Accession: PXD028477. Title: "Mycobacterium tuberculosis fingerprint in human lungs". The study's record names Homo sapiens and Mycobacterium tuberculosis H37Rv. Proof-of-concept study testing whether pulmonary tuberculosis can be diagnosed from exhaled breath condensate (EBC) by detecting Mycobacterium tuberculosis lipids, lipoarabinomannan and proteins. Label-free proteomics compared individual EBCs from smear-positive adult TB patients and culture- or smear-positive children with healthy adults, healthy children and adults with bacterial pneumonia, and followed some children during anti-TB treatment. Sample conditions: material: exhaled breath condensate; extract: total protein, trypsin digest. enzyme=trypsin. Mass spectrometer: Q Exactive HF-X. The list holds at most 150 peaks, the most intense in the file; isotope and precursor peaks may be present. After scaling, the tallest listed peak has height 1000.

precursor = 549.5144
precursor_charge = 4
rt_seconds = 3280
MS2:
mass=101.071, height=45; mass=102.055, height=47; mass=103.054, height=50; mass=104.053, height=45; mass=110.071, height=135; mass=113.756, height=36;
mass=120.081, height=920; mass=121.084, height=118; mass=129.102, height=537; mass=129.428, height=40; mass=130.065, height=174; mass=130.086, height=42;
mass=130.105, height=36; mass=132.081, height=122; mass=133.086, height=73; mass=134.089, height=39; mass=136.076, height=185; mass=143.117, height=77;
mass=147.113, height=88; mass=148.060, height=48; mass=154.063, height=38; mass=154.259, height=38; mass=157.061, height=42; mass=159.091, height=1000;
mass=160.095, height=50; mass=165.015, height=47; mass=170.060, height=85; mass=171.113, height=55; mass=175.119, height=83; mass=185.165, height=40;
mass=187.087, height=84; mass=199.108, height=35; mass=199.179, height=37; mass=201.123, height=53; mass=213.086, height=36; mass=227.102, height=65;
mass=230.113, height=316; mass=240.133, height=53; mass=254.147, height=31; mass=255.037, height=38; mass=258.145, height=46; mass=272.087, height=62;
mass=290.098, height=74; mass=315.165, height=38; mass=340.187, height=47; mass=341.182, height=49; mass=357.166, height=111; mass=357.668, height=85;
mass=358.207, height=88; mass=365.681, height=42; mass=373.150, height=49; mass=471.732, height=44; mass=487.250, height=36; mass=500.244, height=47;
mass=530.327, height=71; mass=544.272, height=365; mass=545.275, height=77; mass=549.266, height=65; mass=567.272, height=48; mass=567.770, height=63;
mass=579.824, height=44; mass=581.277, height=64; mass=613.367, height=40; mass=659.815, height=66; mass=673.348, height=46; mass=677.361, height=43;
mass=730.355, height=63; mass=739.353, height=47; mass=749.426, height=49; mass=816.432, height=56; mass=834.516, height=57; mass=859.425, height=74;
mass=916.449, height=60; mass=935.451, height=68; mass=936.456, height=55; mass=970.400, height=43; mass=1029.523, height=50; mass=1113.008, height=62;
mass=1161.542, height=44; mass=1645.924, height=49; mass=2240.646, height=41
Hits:
- KHYLMWGLSSDFWGEKPN [0.99]
Modifications: none
Formula: C103H143N25O27S
Error: -1.0 ppm
Share of listed intensity explained: 59%
Bond coverage: 10 of 17
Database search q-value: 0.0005
Protein: Complement C3 (C3, P01024)
Residues: 1600-1617
Species: Homo sapiens
Measured neutral mass: 2194.028 Da
Peptide ends: one end was not made by the enzyme
Order not shown by the fragments: K1-M5, S9-D11, P17-N18
Peak annotations: 159.091 immonium W, 120.081 immonium F, 544.272 y5, 230.113 y2, 136.076 immonium Y, 110.071 immonium H, 121.084 immonium F iso1, 357.166 y6-NH3++, 358.207 y3, 357.668 y6-NH3++ iso1, 545.275 y5 iso1, 143.117 int(GL-CO), 859.425 b6, 290.098 int(SSD), 659.815 b11++, 730.355 y6, 272.087 int(SSD-H2O), 916.449 b7, 171.113 int(GL), 240.133 int(EK-H2O), 201.123 int(LS), 160.095 immonium W iso1, 1029.523 b8, 373.150 int(WGE), 341.182 y3-NH3, 102.055 immonium E, 673.348 b5, 258.145 int(EK), 104.053 immonium M, 365.681 y6++, 315.165 int(GEK), 213.086 y2-NH3, 487.250 y4